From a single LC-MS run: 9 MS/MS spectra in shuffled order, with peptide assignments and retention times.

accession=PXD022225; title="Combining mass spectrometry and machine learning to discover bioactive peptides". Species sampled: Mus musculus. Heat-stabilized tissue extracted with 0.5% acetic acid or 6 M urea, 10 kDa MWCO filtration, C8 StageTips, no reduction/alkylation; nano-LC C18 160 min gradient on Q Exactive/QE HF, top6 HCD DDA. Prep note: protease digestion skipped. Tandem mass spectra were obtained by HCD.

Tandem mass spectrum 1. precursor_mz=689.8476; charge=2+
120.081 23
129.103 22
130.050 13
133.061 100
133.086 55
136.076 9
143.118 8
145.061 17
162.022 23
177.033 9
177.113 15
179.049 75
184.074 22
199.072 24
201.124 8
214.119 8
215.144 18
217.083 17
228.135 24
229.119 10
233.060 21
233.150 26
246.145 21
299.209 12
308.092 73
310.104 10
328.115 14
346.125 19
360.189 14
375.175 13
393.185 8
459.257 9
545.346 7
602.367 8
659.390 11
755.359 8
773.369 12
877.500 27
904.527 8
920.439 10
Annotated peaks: y1 at 133.061, b2-18 at 199.072, y2-18 at 228.135, Imm-F at 120.081, y2 at 246.145, b3 at 346.125, b2 at 217.083, y4 at 360.189, b3-18 at 328.115, b1 at 130.050, b7 at 773.369, int. GKL at 299.209, y2-17 at 229.119, b8 at 920.439, y5 at 459.257, int. VGG at 214.119, y9 at 904.527, b7-18 at 755.359
Proposed sequence: (+42.01)-SSEEGKLFVGGLN [confident]
tR = 71.6 min

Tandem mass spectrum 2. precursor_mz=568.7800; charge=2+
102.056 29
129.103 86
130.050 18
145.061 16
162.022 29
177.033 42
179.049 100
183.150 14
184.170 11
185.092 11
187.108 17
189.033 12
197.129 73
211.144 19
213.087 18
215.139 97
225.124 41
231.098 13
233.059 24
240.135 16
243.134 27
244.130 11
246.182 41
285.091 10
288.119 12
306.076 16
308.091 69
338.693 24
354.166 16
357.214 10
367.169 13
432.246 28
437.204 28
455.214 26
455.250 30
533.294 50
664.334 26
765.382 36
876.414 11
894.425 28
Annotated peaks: a2 at 215.139, y5 at 533.294, y2 at 246.182, b2-18 at 225.124, y7 at 765.382, a1 at 102.056, y4 at 432.246, y8 at 894.425, b2 at 243.134, b4-18 at 455.214, y6 at 664.334, b3-18 at 354.166, int. TGE at 288.119, y8-18 at 876.414, y3-18 at 357.214
Proposed sequence: ELETMTGEKV [confident]
tR = 29.4 min

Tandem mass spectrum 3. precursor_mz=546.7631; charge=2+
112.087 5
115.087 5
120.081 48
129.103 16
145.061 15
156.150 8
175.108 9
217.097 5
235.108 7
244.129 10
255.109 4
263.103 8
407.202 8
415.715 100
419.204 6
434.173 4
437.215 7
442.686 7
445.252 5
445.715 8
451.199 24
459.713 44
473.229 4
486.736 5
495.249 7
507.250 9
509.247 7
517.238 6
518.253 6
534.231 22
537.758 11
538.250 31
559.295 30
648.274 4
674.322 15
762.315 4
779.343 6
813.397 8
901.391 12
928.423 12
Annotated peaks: y7^2 at 415.715, Imm-F at 120.081, b7^2 at 459.713, prec-17^2 at 538.250, y5 at 559.295, b7-17^2 at 451.199, b4 at 534.231, y6 at 674.322, b7-17 at 901.391, y8-17 at 928.423, prec-18^2 at 537.758, y2 at 175.108, y7-17 at 813.397, y7-17^2 at 407.202, b2 at 263.103, a2 at 235.108, b8^2 at 509.247, b3 at 419.204, y4 at 445.252, Imm-R-17 at 112.087, b5 at 648.274, b6 at 762.315, y8^2 at 473.229
Proposed sequence: FDRDNNRVG [confident]
tR = 8.3 min

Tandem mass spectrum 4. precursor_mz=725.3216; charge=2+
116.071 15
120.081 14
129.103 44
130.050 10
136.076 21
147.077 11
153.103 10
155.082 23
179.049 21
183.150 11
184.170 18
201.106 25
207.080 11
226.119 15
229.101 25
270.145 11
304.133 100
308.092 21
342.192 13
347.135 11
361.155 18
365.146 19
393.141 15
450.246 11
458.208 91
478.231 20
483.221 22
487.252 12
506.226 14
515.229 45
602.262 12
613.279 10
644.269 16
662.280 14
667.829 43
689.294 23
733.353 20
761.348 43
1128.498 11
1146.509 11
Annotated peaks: y3 at 304.133, y5 at 458.208, y6 at 515.229, b7 at 761.348, int. PM at 229.101, int. PM-28 at 201.106, y8 at 689.294, int. GP at 155.082, Imm-Y at 136.076, a7 at 733.353, y4 at 361.155, b6-18 at 644.269, b6 at 662.280, y7 at 602.262, y2 at 207.080, b12 at 1146.509, b12-18 at 1128.498, b13-18^2 at 613.279
Proposed sequence: (-17.03)-QYSDKGVSSGPGPMG [confident]
tR = 36.9 min

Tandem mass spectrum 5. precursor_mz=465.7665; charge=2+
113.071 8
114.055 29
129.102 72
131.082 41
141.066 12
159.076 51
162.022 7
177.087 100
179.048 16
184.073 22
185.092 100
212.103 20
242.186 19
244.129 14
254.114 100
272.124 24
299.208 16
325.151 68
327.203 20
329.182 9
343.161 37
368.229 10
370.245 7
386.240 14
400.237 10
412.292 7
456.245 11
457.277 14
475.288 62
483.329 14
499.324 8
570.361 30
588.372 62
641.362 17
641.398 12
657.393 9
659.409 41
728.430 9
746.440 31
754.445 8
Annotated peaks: b2 at 185.092, y2 at 177.087, b3-18 at 254.114, b4-18 at 325.151, y5 at 475.288, y6 at 588.372, y2-18 at 159.076, y7 at 659.409, b4 at 343.161, y8 at 746.440, y6-18 at 570.361, b1 at 114.055, b3 at 272.124, int. IK at 242.186, b7 at 641.362, int. IKG at 299.208, a3 at 244.129, int. KGLS at 386.240, y5-18 at 457.277, y7-18 at 641.398, b5 at 456.245, y9-18^2 at 400.237, y8-18 at 728.430, y4-18 at 329.182, b8 at 754.445, int. IKGL at 412.292, int. AIKG at 370.245
Proposed sequence: (+42.01)-AASAIKGLSA [confident]
tR = 51.1 min

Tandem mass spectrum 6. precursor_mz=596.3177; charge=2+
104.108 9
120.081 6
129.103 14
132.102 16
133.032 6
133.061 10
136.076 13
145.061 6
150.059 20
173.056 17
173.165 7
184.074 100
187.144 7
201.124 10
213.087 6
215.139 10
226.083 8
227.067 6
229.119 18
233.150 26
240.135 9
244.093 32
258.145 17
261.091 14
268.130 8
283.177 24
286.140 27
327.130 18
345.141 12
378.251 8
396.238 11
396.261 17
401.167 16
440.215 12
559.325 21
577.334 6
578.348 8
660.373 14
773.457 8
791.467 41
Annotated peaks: y7 at 791.467, b3 at 286.140, y2 at 233.150, int. PGK at 283.177, int. PGKLY at 559.325, a3 at 258.145, int. PGKL at 396.261, b2 at 173.056, b4 at 401.167, y1 at 132.102, int. PGKLYT at 660.373, Imm-Y at 136.076, y7^2 at 396.238, y2-18 at 215.139, y7-18 at 773.457, b3-18 at 268.130, a2 at 145.061
Proposed sequence: DGLDPGKLYTL [confident]
tR = 89.9 min

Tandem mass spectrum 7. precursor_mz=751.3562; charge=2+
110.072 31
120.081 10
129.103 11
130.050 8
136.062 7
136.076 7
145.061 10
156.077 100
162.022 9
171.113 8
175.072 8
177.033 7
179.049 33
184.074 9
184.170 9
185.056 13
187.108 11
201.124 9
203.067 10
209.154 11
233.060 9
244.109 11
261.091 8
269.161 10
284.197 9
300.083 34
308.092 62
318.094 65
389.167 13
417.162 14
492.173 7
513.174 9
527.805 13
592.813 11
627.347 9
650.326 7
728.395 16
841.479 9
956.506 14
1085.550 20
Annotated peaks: y1 at 156.077, b3 at 318.094, b3-18 at 300.083, Imm-H at 110.072, y9 at 1085.550, y6 at 728.395, y8 at 956.506, b4 at 417.162, b2-18 at 185.056, a4 at 389.167, y10^2 at 592.813, b2 at 203.067, y2 at 269.161, y7 at 841.479, y5 at 627.347, a2 at 175.072, y11^2 at 650.326
Proposed sequence: DSDVEDLTKETLH [confident]
tR = 48.5 min

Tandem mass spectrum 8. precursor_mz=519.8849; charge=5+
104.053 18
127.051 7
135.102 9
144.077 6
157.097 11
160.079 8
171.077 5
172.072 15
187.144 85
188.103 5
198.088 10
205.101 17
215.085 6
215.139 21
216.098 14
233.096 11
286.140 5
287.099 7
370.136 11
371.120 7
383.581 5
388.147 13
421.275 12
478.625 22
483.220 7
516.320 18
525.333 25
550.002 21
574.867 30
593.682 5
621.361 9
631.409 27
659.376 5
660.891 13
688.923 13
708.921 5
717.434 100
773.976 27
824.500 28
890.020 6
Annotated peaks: y12^2 at 717.434, int. TI-28 at 187.144, y9^2 at 574.867, y14^2 at 824.500, y10^2 at 631.409, y13^2 at 773.976, y8^2 at 525.333, y12^3 at 478.625, int. TI at 215.139, y14^3 at 550.002, y13^3 at 516.320, Imm-M at 104.053, int. TM-28 at 205.101, b2 at 172.072, int. TN at 216.098, y11^2 at 688.923, b4 at 388.147, y10^3 at 421.275, int. TM at 233.096, b4-18 at 370.136, int. TN-18 at 198.088, b4-17 at 371.120, b5-18 at 483.220, b3 at 287.099, a2 at 144.077, int. TM-18 at 215.085, y15^2 at 890.020, y15^3 at 593.682, int. TN-28 at 188.103, y9^3 at 383.581, y12-17^2 at 708.921, int. LGD at 286.140
Proposed sequence: NGDTITNTMTLGDIVYKRVSKRI [confident]
tR = 110.2 min

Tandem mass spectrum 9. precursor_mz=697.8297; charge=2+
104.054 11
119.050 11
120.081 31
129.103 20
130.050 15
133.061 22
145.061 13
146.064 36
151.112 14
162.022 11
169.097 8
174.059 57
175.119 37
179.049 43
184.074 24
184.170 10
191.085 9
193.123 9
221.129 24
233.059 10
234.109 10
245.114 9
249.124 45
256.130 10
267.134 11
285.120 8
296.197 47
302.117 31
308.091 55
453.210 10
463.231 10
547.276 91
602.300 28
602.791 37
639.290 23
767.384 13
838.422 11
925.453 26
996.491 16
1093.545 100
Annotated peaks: y9 at 1093.545, y9^2 at 547.276, b1 at 174.059, y1 at 175.119, y10-17^2 at 602.791, a1 at 146.064, b2 at 302.117, y10-18^2 at 602.300, y7 at 925.453, y4 at 639.290, y8 at 996.491, y5 at 767.384, Imm-M at 104.054, y6 at 838.422, y3 at 453.210, int. PAS at 256.130, y7^2 at 463.231, int. PA at 169.097
Proposed sequence: (+42.01)-MQPASAKWYDR [confident]
tR = 45.8 min